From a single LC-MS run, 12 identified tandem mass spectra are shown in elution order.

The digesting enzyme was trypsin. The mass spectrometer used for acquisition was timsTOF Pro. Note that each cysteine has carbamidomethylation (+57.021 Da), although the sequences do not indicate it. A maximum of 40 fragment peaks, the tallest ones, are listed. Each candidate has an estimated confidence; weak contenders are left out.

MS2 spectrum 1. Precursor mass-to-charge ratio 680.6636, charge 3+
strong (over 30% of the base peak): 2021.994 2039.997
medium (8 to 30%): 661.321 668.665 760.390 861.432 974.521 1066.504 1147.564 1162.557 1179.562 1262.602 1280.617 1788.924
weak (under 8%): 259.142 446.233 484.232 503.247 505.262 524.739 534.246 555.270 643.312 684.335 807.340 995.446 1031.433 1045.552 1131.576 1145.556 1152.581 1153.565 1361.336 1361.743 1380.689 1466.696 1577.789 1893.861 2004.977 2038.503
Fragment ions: 446.233 = y4 | 503.247 = y5 +G | 661.321 = y7 +SA | 760.390 = y8 +V | 861.432 = y9 +T | 974.521 = y10 +I | 1045.552 = y11 +A | 995.446 = b9 | 1179.562 = b11 +AI | 1280.617 = b12 +T | 1466.696 = b14 +VS | 1893.861 = b19 | 643.312 = y7-H2O | 524.739 = b10-H2O 2+ | 1162.557 = b11-NH3 | 1262.602 = b12-H2O | 2039.997 = p
Hits:
1. DHSNKPQSTAITVSAGQGNK (prob. 90%)
Calculated monoisotopic mass: 2039.0032 Da
Error: -16.8 ppm
Share of listed intensity explained: 58%
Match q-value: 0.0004
Precursor neutral mass: 2038.969 Da

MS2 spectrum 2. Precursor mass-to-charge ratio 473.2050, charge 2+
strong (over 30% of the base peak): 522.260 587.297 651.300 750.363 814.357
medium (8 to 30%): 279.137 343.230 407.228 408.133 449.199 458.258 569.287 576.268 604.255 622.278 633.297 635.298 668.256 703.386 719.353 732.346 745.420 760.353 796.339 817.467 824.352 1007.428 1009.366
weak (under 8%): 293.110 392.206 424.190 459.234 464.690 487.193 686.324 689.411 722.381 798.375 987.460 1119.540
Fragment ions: 407.228 = y3 +LM(ox)K | 522.260 = y4 +D | 651.300 = y5 +E | 814.357 = y6 +Y | 458.258 = y4-CH4SO | 633.297 = y5-H2O | 750.363 = y6-CH4SO | 796.339 = y6-H2O | 464.690 = p-NH3 2+
Hits:
1. MYEDLM(ox)K (prob. 98%)
Calculated monoisotopic mass: 944.3983 Da
Error: -3.1 ppm
Share of listed intensity explained: 48%
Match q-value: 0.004
Precursor neutral mass: 944.395 Da

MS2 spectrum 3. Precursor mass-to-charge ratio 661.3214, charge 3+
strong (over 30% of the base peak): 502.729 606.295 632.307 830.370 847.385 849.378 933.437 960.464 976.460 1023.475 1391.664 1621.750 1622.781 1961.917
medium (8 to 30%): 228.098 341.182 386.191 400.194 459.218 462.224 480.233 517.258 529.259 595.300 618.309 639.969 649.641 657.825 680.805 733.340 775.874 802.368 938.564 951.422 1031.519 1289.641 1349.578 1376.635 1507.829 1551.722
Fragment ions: 733.340 = y6 | 847.385 = y7 +N | 960.464 = y8 +I | 1031.519 = y9 +A | 1376.635 = y12 +PM(ox)T | 606.295 = b5 | 951.422 = b8 +PM(ox)T | 830.370 = y7-NH3 | 502.729 = b9-H2O 2+
Hits:
1. AQRYSPM(ox)TAINTDNVER (prob. 90%)
Calculated monoisotopic mass: 1980.9323 Da
Error: +5.1 ppm
Share of listed intensity explained: 27%
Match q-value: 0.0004
Precursor neutral mass: 1980.942 Da

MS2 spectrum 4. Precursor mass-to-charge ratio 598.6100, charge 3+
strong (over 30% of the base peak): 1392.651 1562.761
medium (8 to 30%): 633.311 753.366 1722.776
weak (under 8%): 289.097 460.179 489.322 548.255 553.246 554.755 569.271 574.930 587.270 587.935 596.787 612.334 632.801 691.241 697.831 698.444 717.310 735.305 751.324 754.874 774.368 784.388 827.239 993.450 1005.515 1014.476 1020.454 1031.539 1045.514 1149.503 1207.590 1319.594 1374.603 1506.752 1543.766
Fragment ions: 1392.651 = y12 | 753.366 = y13 2+ +I | 1562.761 = y14 +G | 1722.776 = y15 +C | 574.930 = y15 3+ | 289.097 = b3 +ACG
Hits:
1. ACGIEGVRPGTYCEPK (prob. 85%)
Calculated monoisotopic mass: 1792.8236 Da
Error: -8.6 ppm
Share of listed intensity explained: 56%
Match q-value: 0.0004
Precursor neutral mass: 1792.808 Da

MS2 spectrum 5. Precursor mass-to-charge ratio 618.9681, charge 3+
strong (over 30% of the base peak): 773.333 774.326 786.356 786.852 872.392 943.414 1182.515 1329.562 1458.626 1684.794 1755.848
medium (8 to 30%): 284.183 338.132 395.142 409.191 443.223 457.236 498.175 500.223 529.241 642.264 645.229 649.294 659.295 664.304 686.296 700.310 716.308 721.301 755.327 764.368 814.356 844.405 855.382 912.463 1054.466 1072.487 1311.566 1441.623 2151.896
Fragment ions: 659.295 = y5 | 716.308 = y6 +G | 773.333 = y7 +G | 872.392 = y8 +V | 1072.487 = y10 +EA | 1329.562 = y12 +EQ | 1458.626 = y13 +E | 786.356 = y14 2+ +I | 1684.794 = y15 +I | 1755.848 = y16 +A | 912.463 = b8 | 642.264 = y5-NH3 | 755.327 = y7-H2O | 855.382 = y8-NH3 | 1054.466 = y10-H2O | 1182.515 = y11-H2O | 1311.566 = y12-H2O | 1441.623 = y13-NH3 | 721.301 = y13-NH3 2+ | 786.852 = y14 2+ isotope
Hits:
1. VAIIEEQEAVGGNCTHK (prob. 99%)
Calculated monoisotopic mass: 1853.8942 Da
Error: -6.3 ppm
Share of listed intensity explained: 69%
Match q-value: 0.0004
Precursor neutral mass: 1853.882 Da

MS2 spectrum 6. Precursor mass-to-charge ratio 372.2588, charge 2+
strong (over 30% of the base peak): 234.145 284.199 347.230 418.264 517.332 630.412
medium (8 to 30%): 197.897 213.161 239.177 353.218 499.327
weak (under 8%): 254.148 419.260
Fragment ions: 234.145 = y2 +SK | 347.230 = y3 +I | 418.264 = y4 +A | 517.332 = y5 +V | 630.412 = y6 +I | 499.327 = y5-H2O | 213.161 = int(IV)
Hits:
1. LIVAISK (prob. 90%)
Calculated monoisotopic mass: 742.4953 Da
Error: +10.4 ppm
Share of listed intensity explained: 77%
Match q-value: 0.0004
Precursor neutral mass: 742.503 Da

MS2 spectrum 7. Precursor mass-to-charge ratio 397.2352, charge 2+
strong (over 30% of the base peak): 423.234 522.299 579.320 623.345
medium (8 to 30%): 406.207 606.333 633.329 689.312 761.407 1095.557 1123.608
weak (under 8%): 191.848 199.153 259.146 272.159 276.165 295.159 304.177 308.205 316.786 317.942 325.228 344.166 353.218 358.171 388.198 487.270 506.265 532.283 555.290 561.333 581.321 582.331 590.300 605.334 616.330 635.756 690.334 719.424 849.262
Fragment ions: 276.165 = y2 +TR | 423.234 = y3 +F | 522.299 = y4 +V | 623.345 = y5 +T | 272.159 = b3 +GLT | 406.207 = y3-NH3 | 605.334 = y5-H2O | 353.218 = b4-H2O
Hits:
1. GLTVFTR (prob. 90%)
Calculated monoisotopic mass: 792.4494 Da
Error: +8.1 ppm
Share of listed intensity explained: 50%
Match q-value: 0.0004
Precursor neutral mass: 792.456 Da

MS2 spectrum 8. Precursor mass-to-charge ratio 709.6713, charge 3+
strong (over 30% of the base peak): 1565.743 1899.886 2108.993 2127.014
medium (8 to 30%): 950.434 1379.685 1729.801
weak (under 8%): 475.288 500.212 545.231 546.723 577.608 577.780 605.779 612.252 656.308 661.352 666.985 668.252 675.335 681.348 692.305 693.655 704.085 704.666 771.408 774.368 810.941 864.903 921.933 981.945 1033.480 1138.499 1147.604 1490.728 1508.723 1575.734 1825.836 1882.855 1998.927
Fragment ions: 475.288 = y5 | 661.352 = y7 +GE | 1379.685 = y13 | 1508.723 = y14 +E | 1565.743 = y15 +G | 864.903 = y16 2+ +Y | 921.933 = y17 2+ +N | 1899.886 = y18 +G | 950.434 = y18 2+ | 1998.927 = y19 +V | 666.985 = y19 3+ | 681.348 = y13-H2O 2+ | 1490.728 = y14-H2O | 774.368 = y15-H2O 2+ | 1825.836 = y17-NH3 | 1882.855 = y18-NH3 | 545.231 = b5-NH3 | 981.945 = b19-H2O 2+
Hits:
1. QVGNYGESFDRNVGEGSALK (prob. 90%)
Calculated monoisotopic mass: 2126.0029 Da
Error: -5.1 ppm
Share of listed intensity explained: 48%
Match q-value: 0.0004
Precursor neutral mass: 2125.992 Da

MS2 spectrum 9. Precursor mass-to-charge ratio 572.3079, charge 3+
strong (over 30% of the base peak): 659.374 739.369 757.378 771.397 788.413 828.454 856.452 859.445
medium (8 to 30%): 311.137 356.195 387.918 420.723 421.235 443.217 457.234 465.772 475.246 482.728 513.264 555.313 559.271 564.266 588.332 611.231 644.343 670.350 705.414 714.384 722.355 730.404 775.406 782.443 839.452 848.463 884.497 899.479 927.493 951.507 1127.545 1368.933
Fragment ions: 475.246 = y4 | 588.332 = y5 +L | 659.374 = y6 +A | 788.413 = y7 +E | 859.445 = y8 +A | 670.350 = b6 | 757.378 = b7 +S | 856.452 = b8 +V | 927.493 = b9 +A | 457.234 = y4-H2O | 771.397 = y7-NH3 | 739.369 = b7-H2O | 828.454 = a8
Hits:
1. IRVADDSVAEALEQAK (prob. 90%)
Calculated monoisotopic mass: 1713.8897 Da
Error: +7.1 ppm
Share of listed intensity explained: 65%
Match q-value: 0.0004
Precursor neutral mass: 1713.902 Da

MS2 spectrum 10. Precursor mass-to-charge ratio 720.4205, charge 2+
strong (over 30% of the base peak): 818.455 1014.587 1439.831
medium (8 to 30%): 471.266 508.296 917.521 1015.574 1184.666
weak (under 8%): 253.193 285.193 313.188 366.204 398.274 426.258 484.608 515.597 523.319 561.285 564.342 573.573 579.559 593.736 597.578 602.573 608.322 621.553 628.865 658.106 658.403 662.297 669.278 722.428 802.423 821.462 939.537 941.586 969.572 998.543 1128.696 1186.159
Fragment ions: 471.266 = y5 | 608.322 = y6 +H | 818.455 = y8 +PL | 917.521 = y9 +V | 1014.587 = y10 +P | 564.342 = y11 2+ +L | 1184.666 = y12 +G | 313.188 = b4 | 523.319 = b6 +LP | 969.572 = b10 | 941.586 = a10 | 1439.831 = p
Hits:
1. AIAGLPVPLHPGAAR (prob. 90%)
Calculated monoisotopic mass: 1438.8409 Da
Error: -10.0 ppm
Share of listed intensity explained: 70%
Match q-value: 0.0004
Precursor neutral mass: 1438.826 Da

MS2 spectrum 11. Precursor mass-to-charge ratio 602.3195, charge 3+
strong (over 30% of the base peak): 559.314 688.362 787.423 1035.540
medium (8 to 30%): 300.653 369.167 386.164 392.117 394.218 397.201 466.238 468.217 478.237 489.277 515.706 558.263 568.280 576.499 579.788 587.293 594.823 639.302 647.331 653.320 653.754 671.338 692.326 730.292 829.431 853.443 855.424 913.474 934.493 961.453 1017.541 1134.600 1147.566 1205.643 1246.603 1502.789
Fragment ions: 559.314 = y5 | 688.362 = y6 +E | 787.423 = y7 +V | 394.218 = y7 2+ | 934.493 = y8 +F | 1035.540 = y9 +T | 1134.600 = y10 +V | 1205.643 = y11 +A | 671.338 = b7 | 1246.603 = b12 | 1017.541 = y9-H2O | 594.823 = y11-NH3 2+ | 397.201 = b4-H2O | 653.320 = b7-H2O | 853.443 = b9-H2O | 386.164 = int(AEGQ)
Hits:
1. TLAEGQAVTFVEVQGQK (prob. 90%)
Calculated monoisotopic mass: 1803.9367 Da
Error: -0.0 ppm
Share of listed intensity explained: 57%
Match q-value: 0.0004
Precursor neutral mass: 1803.937 Da

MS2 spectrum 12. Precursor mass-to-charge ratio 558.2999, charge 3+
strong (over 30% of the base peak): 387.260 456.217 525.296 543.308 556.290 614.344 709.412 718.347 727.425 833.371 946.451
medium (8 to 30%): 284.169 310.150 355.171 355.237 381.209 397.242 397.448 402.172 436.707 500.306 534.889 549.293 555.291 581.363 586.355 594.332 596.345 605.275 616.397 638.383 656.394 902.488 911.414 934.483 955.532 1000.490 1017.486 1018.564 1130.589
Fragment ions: 355.171 = y3 +AHQ | 456.217 = y4 +T | 555.291 = y5 +V | 718.347 = y6 +Y | 833.371 = y7 +D | 946.451 = y8 +I | 1017.486 = y9 +A | 1130.589 = y10 +L | 543.308 = b5 | 656.394 = b6 +L | 727.425 = b7 +A | 955.532 = b9 +ID | 1000.490 = y9-NH3 | 397.242 = b4-H2O | 525.296 = b5-H2O | 638.383 = b6-H2O | 709.412 = b7-H2O | 310.150 = int(TAH)
Hits:
1. ITTVQLAIDYVTAHQ (prob. 99%)
Calculated monoisotopic mass: 1671.8832 Da
Error: -3.2 ppm
Share of listed intensity explained: 58%
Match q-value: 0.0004
Precursor neutral mass: 1671.878 Da